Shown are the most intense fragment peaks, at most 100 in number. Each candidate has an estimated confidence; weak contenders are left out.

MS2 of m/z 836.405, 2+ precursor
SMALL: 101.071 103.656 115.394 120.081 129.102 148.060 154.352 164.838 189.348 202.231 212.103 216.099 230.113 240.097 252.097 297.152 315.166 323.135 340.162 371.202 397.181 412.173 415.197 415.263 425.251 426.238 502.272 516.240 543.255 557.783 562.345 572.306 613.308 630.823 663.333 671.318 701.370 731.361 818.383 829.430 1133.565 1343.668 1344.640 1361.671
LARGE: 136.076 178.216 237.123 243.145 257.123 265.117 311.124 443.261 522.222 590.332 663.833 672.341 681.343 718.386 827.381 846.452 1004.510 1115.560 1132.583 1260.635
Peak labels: 311.124 (y(2)) | 136.076 (immonium Y) | 237.123 (internal TY-CO) | 443.261 (b(4)) | 265.117 (internal TY) | 1132.583 (b(10)) | 672.341 (b(12)-H2O 2+) | 590.332 (b(5)) | 718.386 (b(6)) | 1004.510 (b(9)) | 846.452 (b(7)) | 1260.635 (b(11)) | 243.145 (b(2)) | 522.222 (y(4)-H2O) | 827.381 (precursor-H2O 2+) | 681.343 (b(12) 2+) | 257.123 (internal QQ) | 1115.560 (b(10)-NH3) | 148.060 (y(1)) | 212.103 (internal TQ-H2O) | 1361.671 (b(12)) | 230.113 (internal TQ) | 426.238 (b(4)-NH3) | 425.251 (b(4)-H2O) | 572.306 (b(5)-H2O) | 829.430 (b(7)-NH3) | 415.197 (internal QQGT) | 1343.668 (b(12)-H2O) | 415.263 (a(4)) | 630.823 (b(11) 2+) | 412.173 (y(3)) | 315.166 (internal NTV) | 701.370 (b(6)-NH3) | 297.152 (internal NTV-H2O) | 216.099 (internal NT) | 557.783 (b(10)-H2O 2+) | 1344.640 (b(12)-NH3) | 101.071 (immonium Q) | 120.081 (immonium F)
Best hit: KNTVFQQGTQQTYE - 99%
Intensity explained: 80%; Bonds covered: 10 of 13; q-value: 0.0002; Precursor neutral mass: 1670.795 Da; Cleavage: one end was not made by the enzyme; Residues the ladder does not order: K1-N2, T3-V4, G8-T9

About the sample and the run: Synthetic tryptic peptides representing human proteins were made in pools of about 1,000 peptides and measured by LC-MS/MS. Runs differ by peptide pool and by fragmentation method (HCD, CID, ETD, EThCD), to build a spectral library for deep-learning spectrum prediction. The sample: run type: standard; material: synthetic tryptic peptide pool. The fragmentation method was HCD, and the measurements were made on Orbitrap Fusion ETD. No biological sample was used; the peptides were synthesised.